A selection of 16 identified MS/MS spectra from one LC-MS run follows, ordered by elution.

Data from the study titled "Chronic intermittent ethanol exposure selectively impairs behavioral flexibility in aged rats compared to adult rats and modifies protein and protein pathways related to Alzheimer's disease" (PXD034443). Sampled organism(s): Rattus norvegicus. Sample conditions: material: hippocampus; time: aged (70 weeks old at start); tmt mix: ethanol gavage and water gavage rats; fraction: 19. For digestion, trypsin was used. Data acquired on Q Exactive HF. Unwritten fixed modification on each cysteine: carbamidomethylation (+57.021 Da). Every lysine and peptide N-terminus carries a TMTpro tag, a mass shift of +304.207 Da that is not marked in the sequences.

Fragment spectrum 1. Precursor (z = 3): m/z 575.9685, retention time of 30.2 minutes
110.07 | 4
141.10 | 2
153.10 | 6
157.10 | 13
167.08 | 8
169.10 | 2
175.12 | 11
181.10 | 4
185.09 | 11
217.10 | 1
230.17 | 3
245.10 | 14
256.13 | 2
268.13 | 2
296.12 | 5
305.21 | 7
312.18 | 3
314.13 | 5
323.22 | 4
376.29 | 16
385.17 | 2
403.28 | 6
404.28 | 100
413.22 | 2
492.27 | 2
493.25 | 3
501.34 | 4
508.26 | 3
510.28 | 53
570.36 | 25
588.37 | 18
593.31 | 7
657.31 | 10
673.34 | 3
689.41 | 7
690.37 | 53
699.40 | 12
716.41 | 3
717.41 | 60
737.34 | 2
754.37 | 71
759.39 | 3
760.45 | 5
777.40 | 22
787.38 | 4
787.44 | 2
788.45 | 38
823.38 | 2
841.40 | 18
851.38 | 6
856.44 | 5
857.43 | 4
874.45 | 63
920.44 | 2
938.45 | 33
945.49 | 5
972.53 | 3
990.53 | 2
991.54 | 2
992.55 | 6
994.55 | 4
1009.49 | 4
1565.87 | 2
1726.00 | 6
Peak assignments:
110.07 immonium H
141.10 AP-CO internal
157.10 PS-CO internal
167.08 PS-H2O internal
169.10 AP internal
175.12 y1
185.09 PS internal
217.10 PM(ox)-CO internal
245.10 PM(ox) internal
256.13 APS internal
296.12 PSE-H2O internal
305.21 cleaved tag
312.18 y2
314.13 PSE internal
376.29 a1
385.17 PSEA internal
404.28 b1
413.22 y3
492.27 y4-H2O
493.25 y4-NH3
501.34 b2
510.28 y4
570.36 b3-H2O
588.37 b3
593.31 y5-CH4SO
657.31 y5
689.41 a4
690.37 y6-CH4SO
699.40 b4-H2O
717.41 b4
737.34 y6-NH3
754.37 y6
760.45 a5
777.40 y7-CH4SO
788.45 b5
823.38 y7-H2O
841.40 y7
874.45 y8-CH4SO
920.44 y8-H2O
938.45 y8
945.49 y9-CH4SO
972.53 b7
1009.49 y9
What it could be:
* VPSEAPSPM(ox)PTHR 99%
Protein match: Sodium-dependent neutral amino acid transporter SLC6A17 (Slc6a17, P31662); Location: 680-692

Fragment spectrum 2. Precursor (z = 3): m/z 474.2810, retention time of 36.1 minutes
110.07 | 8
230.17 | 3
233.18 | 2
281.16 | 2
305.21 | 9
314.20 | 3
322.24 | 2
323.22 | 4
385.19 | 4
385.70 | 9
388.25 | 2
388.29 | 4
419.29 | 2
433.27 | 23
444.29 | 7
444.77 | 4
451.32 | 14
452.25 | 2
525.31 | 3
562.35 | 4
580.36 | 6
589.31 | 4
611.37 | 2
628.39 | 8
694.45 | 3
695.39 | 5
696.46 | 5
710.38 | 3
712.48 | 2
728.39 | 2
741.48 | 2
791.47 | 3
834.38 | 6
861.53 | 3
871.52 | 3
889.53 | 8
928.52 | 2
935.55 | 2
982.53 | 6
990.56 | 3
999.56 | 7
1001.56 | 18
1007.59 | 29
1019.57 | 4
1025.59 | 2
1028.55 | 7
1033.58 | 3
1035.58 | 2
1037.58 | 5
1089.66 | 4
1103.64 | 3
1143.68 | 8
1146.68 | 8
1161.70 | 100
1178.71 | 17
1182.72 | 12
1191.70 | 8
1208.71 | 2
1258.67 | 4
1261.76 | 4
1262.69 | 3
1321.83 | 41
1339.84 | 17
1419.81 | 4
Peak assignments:
305.21 cleaved tag
433.27 b1
451.32 y1
562.35 y2-H2O
580.36 y2
695.39 y3
What it could be:
* QPPVDEK 90%
Protein match: Glutathione S-transferase A6 (Gsta6, Q6AXY0); Location: 205-211

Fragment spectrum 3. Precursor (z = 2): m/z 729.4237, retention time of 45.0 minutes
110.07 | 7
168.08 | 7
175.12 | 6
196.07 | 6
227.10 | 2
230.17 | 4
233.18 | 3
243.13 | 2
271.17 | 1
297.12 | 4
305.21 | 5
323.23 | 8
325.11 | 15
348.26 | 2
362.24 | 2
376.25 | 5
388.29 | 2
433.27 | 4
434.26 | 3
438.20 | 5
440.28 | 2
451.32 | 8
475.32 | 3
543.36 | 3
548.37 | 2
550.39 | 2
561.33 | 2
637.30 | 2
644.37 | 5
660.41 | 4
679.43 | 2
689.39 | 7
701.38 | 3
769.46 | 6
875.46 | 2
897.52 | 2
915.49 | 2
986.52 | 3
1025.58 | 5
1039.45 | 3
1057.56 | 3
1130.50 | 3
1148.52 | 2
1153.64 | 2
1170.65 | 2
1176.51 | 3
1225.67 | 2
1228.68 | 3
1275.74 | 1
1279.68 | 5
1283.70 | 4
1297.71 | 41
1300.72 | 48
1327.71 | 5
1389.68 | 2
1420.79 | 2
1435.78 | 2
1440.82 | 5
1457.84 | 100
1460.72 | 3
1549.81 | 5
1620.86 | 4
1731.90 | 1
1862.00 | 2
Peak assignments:
175.12 y1
271.17 y2-NH3
305.21 cleaved tag
433.27 b1
543.36 y5
561.33 b2
689.39 b3
769.46 y7
897.52 y8
915.49 b5
986.52 b6
1025.58 y9
1057.56 b7
1170.65 b8
1457.84 parent
What it could be:
* QQQPEAALLR 90%
Protein match: LON peptidase N-terminal domain and ring finger 2 (Lonrf2, D3ZX48); Location: 203-212

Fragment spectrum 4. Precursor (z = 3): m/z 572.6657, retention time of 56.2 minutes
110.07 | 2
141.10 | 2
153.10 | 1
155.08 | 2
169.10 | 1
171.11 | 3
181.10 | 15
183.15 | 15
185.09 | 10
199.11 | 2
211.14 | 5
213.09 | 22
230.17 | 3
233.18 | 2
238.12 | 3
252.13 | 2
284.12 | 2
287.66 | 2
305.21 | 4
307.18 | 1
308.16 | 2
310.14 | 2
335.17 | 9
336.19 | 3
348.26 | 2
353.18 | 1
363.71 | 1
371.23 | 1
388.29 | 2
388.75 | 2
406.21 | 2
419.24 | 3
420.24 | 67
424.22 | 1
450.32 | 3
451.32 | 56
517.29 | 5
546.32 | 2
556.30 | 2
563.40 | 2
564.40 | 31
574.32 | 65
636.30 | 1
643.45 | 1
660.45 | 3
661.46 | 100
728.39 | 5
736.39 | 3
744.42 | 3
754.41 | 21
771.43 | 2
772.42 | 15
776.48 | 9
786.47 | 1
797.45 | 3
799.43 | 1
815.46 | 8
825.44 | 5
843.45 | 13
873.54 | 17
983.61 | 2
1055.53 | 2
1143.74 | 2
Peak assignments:
141.10 AP-CO internal
155.08 PG internal
169.10 AP internal
171.11 PT-CO internal
181.10 PT-H2O internal
183.15 PL-CO internal
185.09 PD-CO internal
199.11 PT internal
211.14 PL internal
213.09 PD internal
252.13 PGP internal
284.12 APD internal
305.21 cleaved tag
310.14 PDP internal
353.18 PGPT internal
388.75 y4++
420.24 b1
424.22 PGPTA internal
451.32 y1
517.29 b2
546.32 a3
556.30 b3-H2O
564.40 y2
574.32 b3
643.45 y3-H2O
661.46 y3
744.42 a5
754.41 b5-H2O
772.42 b5
776.48 y4
815.46 a6
825.44 b6-H2O
843.45 b6
873.54 y5
1055.53 b8
What it could be:
* DPGPTAPDPLK 99%
Protein match: Microtubule-associated protein 6 (Map6, Q63560); Location: 909-919

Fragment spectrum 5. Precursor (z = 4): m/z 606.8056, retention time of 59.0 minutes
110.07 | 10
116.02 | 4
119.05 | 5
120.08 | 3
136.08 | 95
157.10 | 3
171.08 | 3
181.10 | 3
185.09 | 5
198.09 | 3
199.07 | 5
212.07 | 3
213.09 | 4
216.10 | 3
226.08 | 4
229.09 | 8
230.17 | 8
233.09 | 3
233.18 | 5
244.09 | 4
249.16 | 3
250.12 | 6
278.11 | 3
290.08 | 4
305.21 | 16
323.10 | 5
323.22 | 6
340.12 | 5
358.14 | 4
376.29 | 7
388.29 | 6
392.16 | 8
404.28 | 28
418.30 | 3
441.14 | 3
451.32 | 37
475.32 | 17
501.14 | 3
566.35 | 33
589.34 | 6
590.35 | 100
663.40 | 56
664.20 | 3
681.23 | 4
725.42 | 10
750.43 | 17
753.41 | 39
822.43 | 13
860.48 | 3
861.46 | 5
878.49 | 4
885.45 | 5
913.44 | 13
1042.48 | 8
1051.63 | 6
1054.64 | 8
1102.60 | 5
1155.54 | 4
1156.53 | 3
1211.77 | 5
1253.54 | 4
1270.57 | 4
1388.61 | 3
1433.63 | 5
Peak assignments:
136.08 immonium Y
157.10 SP-CO internal
185.09 SP internal
198.09 QS-H2O internal
213.09 PD internal
216.10 QS internal
226.08 EN-H2O internal
229.09 NN internal
244.09 EN internal
250.12 NY-CO internal
278.11 NY internal
290.08 CE internal
305.21 cleaved tag
340.12 ENN-H2O internal
358.14 ENN internal
376.29 a1
392.16 NNY internal
404.28 b1
451.32 y1
475.32 b2
566.35 y2
590.35 b3
663.40 y3
725.42 a4
750.43 y4
753.41 b4
860.48 y5-H2O
861.46 y5-NH3
878.49 y5
885.45 a5
913.44 b5
1042.48 b6
1156.53 b7
1253.54 b8-NH3
1270.57 b8
1433.63 b9
What it could be:
* VADYCENNYIQSPDK 99%
Protein match: Abl-interactor 2 (Abi2, A0ABK0L5F0); Location: 29-43

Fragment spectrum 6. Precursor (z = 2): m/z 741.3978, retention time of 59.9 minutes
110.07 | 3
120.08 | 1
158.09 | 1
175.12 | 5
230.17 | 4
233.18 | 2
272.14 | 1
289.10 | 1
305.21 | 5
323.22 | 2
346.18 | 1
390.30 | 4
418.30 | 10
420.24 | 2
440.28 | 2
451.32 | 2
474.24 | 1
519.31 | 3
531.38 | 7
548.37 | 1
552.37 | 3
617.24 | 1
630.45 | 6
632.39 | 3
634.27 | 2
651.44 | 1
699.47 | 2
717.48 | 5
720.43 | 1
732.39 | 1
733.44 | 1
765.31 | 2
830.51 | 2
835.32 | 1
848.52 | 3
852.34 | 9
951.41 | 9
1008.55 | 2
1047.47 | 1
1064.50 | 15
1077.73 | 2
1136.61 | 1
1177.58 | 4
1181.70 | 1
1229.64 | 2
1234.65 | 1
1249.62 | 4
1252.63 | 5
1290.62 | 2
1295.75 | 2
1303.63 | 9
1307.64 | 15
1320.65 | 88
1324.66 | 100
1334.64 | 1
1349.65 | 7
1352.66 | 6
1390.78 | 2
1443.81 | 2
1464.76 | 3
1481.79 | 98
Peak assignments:
158.09 y1-NH3
175.12 y1
272.14 y2-NH3
305.21 cleaved tag
346.18 y3
390.30 a1
418.30 b1
474.24 y4
531.38 b2
617.24 y5-NH3
630.45 b3
634.27 y5
699.47 b4-H2O
717.48 b4
732.39 parent-H2O++
765.31 y6
830.51 b5-H2O
835.32 y7-NH3
848.52 b5
852.34 y7
951.41 y8
1008.55 b6
1047.47 y9-NH3
1064.50 y9
1136.61 b7
1481.79 parent
What it could be:
* LLVSMCQGNR 99%
Protein match: Annexin (Anxa7, F7F6D1); Location: 331-340

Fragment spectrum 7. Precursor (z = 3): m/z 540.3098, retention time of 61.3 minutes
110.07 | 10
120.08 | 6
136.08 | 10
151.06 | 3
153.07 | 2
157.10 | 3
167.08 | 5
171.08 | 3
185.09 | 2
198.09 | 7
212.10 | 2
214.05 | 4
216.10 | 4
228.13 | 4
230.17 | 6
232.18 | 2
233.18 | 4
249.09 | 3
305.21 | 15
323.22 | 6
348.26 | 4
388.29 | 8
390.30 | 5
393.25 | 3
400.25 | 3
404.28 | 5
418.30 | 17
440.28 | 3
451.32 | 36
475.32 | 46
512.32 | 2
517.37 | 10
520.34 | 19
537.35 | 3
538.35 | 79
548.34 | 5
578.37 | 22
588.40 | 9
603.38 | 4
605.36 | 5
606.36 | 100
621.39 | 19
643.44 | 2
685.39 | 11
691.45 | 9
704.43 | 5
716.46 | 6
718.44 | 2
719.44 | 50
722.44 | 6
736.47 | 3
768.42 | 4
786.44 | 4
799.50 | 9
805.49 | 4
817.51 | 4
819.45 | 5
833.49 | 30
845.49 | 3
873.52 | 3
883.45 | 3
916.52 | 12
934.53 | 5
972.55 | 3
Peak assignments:
198.09 NT-H2O internal
216.10 NT internal
228.13 LN internal
249.09 TM(ox) internal
305.21 cleaved tag
390.30 a1
418.30 b1
451.32 y1
475.32 b2
520.34 y2-H2O
538.35 y2
578.37 a3
606.36 b3
621.39 y3-CH4SO
685.39 y3
691.45 a4
719.44 b4
722.44 y4-CH4SO
768.42 y4-H2O
786.44 y4
805.49 a5
833.49 b5
883.45 y5-NH3
916.52 b6-H2O
934.53 b6
What it could be:
* LGMLNTM(ox)SK 99%
Protein match: Endophilin-A3 (Sh3gl3, O35180); Location: 68-76

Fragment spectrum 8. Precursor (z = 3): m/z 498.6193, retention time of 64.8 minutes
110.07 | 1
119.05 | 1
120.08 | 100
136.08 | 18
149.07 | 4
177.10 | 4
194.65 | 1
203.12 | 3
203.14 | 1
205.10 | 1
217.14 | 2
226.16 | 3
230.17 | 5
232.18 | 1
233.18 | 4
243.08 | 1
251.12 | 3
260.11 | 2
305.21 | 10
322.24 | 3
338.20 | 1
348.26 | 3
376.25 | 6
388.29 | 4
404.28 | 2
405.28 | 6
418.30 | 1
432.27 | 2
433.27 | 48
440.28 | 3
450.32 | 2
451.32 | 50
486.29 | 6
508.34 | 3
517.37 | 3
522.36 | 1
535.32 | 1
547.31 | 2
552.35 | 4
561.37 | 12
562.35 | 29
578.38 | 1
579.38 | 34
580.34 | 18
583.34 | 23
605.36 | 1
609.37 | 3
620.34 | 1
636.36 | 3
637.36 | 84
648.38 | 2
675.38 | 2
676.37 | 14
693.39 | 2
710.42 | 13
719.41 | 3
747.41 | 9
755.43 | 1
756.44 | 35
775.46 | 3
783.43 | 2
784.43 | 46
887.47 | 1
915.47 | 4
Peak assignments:
120.08 immonium F
177.10 FG-CO internal
205.10 FG internal
226.16 y1++
260.11 MQ internal
305.21 cleaved tag
405.28 a1
433.27 b1
451.32 y1
552.35 a2
561.37 y2-H2O
562.35 y2-NH3
579.38 y2
580.34 b2
609.37 a3
620.34 b3-NH3
637.36 b3
693.39 y3-NH3
710.42 y3
756.44 a4
784.43 b4
887.47 a5
915.47 b5
What it could be:
* QFGFMQK 99%
Protein match: Inositol 1,4,5-trisphosphate-gated calcium channel ITPR1 (Itpr1, P29994); Location: 577-583

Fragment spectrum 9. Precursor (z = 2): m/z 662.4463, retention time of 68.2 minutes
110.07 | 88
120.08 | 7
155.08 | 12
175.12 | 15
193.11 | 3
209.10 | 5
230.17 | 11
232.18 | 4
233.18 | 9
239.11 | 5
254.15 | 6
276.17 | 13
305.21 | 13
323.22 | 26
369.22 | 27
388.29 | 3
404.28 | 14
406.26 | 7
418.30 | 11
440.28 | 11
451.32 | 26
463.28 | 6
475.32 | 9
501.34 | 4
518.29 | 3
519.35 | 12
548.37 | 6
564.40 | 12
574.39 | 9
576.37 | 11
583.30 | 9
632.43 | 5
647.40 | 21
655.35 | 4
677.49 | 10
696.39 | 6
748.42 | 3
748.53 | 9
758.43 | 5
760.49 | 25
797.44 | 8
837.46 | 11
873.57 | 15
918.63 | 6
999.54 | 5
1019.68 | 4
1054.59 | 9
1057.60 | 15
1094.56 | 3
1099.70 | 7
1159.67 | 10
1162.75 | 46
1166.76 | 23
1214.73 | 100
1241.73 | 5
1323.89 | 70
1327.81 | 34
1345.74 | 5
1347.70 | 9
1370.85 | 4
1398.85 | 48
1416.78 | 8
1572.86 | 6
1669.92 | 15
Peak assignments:
305.21 cleaved tag
406.26 b1
451.32 y1
463.28 b2
548.37 a3
564.40 y2
576.37 b3
647.40 b4
677.49 y3
748.53 y4
760.49 b5
873.57 b6
918.63 y6
1323.89 parent
What it could be:
* TGLALIK 99%
Protein match: bMERB domain-containing protein 1 (Bmerb1, Q5FVJ5); Location: 186-192

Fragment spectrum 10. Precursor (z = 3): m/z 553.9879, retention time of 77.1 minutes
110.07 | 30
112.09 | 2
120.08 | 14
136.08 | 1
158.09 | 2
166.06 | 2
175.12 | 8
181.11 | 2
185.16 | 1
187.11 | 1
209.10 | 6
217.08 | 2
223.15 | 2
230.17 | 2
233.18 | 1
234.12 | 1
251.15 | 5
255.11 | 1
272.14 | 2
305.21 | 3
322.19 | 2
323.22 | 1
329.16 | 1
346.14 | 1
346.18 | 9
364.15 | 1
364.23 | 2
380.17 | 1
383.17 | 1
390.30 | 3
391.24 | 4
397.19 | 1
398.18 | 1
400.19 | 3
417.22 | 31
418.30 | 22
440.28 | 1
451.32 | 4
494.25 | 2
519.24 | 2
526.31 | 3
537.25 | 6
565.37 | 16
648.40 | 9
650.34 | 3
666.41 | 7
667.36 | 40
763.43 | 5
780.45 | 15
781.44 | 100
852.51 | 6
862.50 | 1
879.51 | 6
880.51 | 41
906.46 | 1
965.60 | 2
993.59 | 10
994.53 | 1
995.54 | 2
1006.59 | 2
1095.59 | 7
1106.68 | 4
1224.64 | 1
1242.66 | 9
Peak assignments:
110.07 immonium H
112.09 immonium R-NH3
120.08 immonium F
158.09 y1-NH3
175.12 y1
181.11 HA-CO internal
209.10 HA internal
217.08 TD internal
223.15 LH-CO internal
251.15 LH internal
272.14 y2-NH3
305.21 cleaved tag
322.19 LHA internal
329.16 y3-NH3
346.14 FTD-H2O internal
346.18 y3
364.15 FTD internal
364.23 LLH internal
380.17 HAGN internal
390.30 a1
400.19 y4-NH3
417.22 y4
418.30 b1
537.25 y5-NH3
565.37 b2
648.40 b3-H2O
650.34 y6-NH3
666.41 b3
667.36 y6
763.43 b4-H2O
780.45 y7
781.44 b4
852.51 a5
862.50 b5-H2O
879.51 y8
880.51 b5
965.60 a6
993.59 b6
1095.59 y10
1106.68 b7
1224.64 y11-H2O
1242.66 y11
What it could be:
* LFTDVLLHAGNR 99%
Protein match: Nuclear restricted protein in brain (Enc1, A0A8I5Y5L9); Location: 44-55

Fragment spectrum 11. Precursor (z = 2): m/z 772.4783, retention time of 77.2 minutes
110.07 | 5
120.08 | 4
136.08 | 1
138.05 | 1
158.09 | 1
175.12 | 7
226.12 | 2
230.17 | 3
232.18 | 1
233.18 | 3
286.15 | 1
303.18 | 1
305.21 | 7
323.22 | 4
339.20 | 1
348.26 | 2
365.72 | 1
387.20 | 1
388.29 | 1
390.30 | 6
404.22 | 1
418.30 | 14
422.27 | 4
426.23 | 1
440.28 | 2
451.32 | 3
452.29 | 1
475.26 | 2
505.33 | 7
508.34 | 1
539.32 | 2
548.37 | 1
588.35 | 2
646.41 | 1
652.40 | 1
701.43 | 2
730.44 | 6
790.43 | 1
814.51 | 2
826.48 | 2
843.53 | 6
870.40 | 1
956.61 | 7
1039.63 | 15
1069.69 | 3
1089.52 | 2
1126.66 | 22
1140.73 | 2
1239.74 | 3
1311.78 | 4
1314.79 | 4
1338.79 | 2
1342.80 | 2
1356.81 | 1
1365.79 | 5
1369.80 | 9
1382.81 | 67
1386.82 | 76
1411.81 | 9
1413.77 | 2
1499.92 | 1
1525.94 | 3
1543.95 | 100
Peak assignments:
158.09 y1-NH3
175.12 y1
286.15 y2-NH3
303.18 y2
305.21 cleaved tag
339.20 PQL internal
387.20 y3-NH3
390.30 a1
404.22 y3
418.30 b1
426.23 SPQL internal
452.29 PQLL internal
475.26 y4
505.33 b2
588.35 y5
701.43 y6
730.44 b4
814.51 y7
843.53 b5
956.61 b6
1039.63 y9
1069.69 b7
1126.66 y10
1140.73 b8
1543.95 parent
What it could be:
* ISPQLLLATQR 99%
Protein match: Metal transporter (Cnnm3, D4ACK7); Location: 496-506

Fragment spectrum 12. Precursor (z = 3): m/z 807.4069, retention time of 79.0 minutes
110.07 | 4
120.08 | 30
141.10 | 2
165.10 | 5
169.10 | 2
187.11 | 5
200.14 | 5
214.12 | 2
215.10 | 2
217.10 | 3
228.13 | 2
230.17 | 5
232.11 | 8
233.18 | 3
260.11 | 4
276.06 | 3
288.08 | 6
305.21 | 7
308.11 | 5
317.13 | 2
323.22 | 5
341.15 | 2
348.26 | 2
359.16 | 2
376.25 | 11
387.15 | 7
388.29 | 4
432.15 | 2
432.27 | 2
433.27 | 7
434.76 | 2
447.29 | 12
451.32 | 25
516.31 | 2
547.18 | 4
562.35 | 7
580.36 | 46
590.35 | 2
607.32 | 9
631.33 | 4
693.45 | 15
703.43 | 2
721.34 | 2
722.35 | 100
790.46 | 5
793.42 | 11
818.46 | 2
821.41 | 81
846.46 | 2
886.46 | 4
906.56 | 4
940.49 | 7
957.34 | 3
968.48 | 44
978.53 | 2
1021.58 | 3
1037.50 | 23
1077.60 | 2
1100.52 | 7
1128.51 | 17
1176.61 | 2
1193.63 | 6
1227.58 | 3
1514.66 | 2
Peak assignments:
120.08 immonium F
187.11 DV-CO internal
200.14 NI-CO internal
214.12 VN internal
215.10 DV internal
228.13 NI internal
232.11 CV-CO internal
260.11 CV internal
276.06 CD internal
288.08 GDD internal
305.21 cleaved tag
308.11 FC internal
317.13 CVG internal
348.26 a1
376.25 b1
387.15 VGDD internal
432.15 CVGD internal
447.29 b2
451.32 y1
562.35 y2-H2O
580.36 y2
607.32 b3
693.45 y3
722.35 b4
790.46 y4-NH3
793.42 a5
821.41 b5
906.56 y5
940.49 a6
968.48 b6
1021.58 y6
1100.52 a7
1128.51 b7
1176.61 y8-NH3
1193.63 y8
1227.58 b8
1514.66 b11
What it could be:
* AACDVFCVGDDVNIEK 99%

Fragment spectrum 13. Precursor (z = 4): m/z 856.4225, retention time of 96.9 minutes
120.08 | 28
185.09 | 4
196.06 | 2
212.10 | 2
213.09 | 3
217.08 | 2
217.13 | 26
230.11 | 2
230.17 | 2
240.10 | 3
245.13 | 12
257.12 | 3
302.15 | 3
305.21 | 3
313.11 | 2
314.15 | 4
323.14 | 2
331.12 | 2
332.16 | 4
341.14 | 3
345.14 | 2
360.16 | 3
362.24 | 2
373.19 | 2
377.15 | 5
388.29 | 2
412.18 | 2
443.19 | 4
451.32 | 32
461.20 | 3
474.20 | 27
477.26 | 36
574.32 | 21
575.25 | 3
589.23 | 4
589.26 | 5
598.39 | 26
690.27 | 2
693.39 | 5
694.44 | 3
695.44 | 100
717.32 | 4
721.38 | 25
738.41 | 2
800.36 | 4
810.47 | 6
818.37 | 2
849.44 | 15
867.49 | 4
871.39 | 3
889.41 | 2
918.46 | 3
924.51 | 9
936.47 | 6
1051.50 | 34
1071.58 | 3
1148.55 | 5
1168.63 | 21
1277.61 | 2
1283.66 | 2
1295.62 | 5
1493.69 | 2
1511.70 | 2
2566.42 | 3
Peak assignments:
120.08 immonium F
185.09 DP-CO internal
212.10 QT-H2O internal
213.09 DP internal
217.08 SE internal
217.13 PF-CO internal
230.11 QT internal
245.13 PF internal
257.12 QQ internal
302.15 PFG internal
305.21 cleaved tag
313.11 QSD-H2O internal
314.15 PFS-H2O internal
331.12 QSD internal
332.16 PFS internal
345.14 SEQ internal
360.16 DPF internal
362.24 b1
373.19 PFQ internal
377.15 FGGD internal
451.32 y1
461.20 PFSE internal
474.20 PFGGD internal
477.26 b2
574.32 b3
575.25 PFQSD internal
589.26 PFSEQ internal
598.39 y2
693.39 a4
695.44 y3
717.32 PFSEQQ internal
721.38 b4
810.47 y4
849.44 b5
867.49 y5
918.46 b6-H2O
924.51 y6
936.47 b6
1051.50 b7
1071.58 y7
1148.55 b8
1168.63 y8
1277.61 b9-H2O
1283.66 y9
1295.62 b9
1493.69 b11-H2O
1511.70 b11
What it could be:
* GDPFQSDPFSEQQTAVTDPFGGDPFK 99%
Protein match: Epidermal growth factor receptor substrate 15-like 1 (Eps15l1, A0A8I6A726); Location: 639-664

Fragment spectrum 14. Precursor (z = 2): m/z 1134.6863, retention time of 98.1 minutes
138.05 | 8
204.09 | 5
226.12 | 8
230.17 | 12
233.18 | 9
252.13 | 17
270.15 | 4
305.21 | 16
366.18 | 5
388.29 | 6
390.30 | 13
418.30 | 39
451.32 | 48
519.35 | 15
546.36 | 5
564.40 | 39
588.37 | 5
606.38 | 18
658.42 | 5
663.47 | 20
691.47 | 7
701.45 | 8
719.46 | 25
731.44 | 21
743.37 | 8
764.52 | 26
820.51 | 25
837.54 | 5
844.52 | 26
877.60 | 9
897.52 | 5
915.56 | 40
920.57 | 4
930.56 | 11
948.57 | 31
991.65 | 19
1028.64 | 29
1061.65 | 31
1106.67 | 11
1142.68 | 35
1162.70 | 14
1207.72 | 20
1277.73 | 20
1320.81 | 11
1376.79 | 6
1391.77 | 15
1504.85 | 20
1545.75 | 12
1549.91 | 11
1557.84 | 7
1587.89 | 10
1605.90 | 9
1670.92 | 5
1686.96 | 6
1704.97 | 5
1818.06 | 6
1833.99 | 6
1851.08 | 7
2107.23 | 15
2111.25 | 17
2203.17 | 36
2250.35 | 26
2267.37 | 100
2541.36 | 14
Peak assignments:
305.21 cleaved tag
390.30 a1
418.30 b1
451.32 y1
519.35 b2
564.40 y2
588.37 b3-H2O
606.38 b3
663.47 y3
691.47 a4
701.45 b4-H2O
719.46 b4
764.52 y4
820.51 b5
877.60 y5
920.57 a6
930.56 b6-H2O
948.57 b6
991.65 y6
1061.65 b7
1106.67 y7
1162.70 b8
1207.72 y8
1277.73 b9
1320.81 y9
1391.77 b10
1504.85 b11
1549.91 y11
1587.89 b12-H2O
1605.90 b12
1686.96 b13-H2O
1704.97 b13
1818.06 b14
1851.08 y14
What it could be:
* ITSLTQLTDNLTVLK 99%
Protein match: E3 ubiquitin-protein ligase TRIM32 (Trim32, Q66H79); Location: 71-85

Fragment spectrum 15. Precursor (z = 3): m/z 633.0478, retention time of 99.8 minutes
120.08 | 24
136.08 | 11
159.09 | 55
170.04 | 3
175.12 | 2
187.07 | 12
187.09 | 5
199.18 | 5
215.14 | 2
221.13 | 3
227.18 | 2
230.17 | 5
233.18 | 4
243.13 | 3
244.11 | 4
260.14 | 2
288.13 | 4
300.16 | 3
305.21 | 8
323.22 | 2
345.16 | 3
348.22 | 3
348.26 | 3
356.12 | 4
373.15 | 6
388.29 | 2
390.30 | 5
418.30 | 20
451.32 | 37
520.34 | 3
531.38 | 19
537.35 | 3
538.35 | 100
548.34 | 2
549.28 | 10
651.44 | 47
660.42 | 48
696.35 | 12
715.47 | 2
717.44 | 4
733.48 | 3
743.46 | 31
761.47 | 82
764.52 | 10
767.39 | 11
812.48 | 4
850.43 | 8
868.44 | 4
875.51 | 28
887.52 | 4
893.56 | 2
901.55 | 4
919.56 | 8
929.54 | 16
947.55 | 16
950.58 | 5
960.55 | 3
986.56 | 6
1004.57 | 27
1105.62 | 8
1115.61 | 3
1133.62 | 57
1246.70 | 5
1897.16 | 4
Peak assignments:
159.09 immonium W
187.07 GE internal
199.18 LL-CO internal
215.14 LE-CO internal
227.18 LL internal
243.13 LE internal
244.11 WG internal
260.14 TW-CO internal
288.13 TW internal
300.16 GEL internal
305.21 cleaved tag
345.16 TWG internal
373.15 WGE internal
390.30 a1
418.30 b1
451.32 y1
520.34 y2-H2O
531.38 b2
538.35 y2
651.44 y3
660.42 b3
733.48 a4
743.46 b4-H2O
761.47 b4
764.52 y4
893.56 y5
919.56 a5
929.54 b5-H2O
947.55 b5
950.58 y6
986.56 b6-H2O
1004.57 b6
1105.62 a7
1115.61 b7-H2O
1133.62 b7
1246.70 b8
What it could be:
* ILETWGELLSK 99%

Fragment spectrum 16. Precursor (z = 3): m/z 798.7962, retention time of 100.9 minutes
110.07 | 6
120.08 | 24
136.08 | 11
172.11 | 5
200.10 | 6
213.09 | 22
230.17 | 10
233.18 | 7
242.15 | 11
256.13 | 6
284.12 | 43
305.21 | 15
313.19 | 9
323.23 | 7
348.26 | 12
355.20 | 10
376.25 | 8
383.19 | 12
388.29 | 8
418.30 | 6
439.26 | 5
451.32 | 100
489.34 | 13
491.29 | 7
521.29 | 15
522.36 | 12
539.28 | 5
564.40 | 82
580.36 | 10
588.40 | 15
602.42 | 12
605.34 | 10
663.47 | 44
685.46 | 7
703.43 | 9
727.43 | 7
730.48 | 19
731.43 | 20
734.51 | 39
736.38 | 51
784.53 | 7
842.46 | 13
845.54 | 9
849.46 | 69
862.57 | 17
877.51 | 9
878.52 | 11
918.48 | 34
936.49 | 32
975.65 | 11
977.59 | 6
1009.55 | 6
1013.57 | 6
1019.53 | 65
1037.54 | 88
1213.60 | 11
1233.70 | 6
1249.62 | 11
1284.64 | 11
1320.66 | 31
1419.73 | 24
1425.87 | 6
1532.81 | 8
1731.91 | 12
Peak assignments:
172.11 QA-CO internal
200.10 QA internal
213.09 PD internal
242.15 LQ internal
284.12 PDA internal
305.21 cleaved tag
313.19 LQA internal
383.19 PDAV internal
451.32 y1
491.29 b1
564.40 y2
605.34 b3
663.47 y3
734.51 y4
736.38 b4
845.54 y5-NH3
849.46 b5
862.57 y5
918.48 b6-H2O
936.49 b6
975.65 y6
1009.55 a7
1019.53 b7-H2O
1037.54 b7
1249.62 b9
1320.66 b10
1419.73 b11
1532.81 b12
1731.91 b14
What it could be:
* WGGMISTPDAVLQAVIK 99%
Protein match: E3 ubiquitin-protein ligase NRDP1 (Rnf41, G3V930); Location: 214-230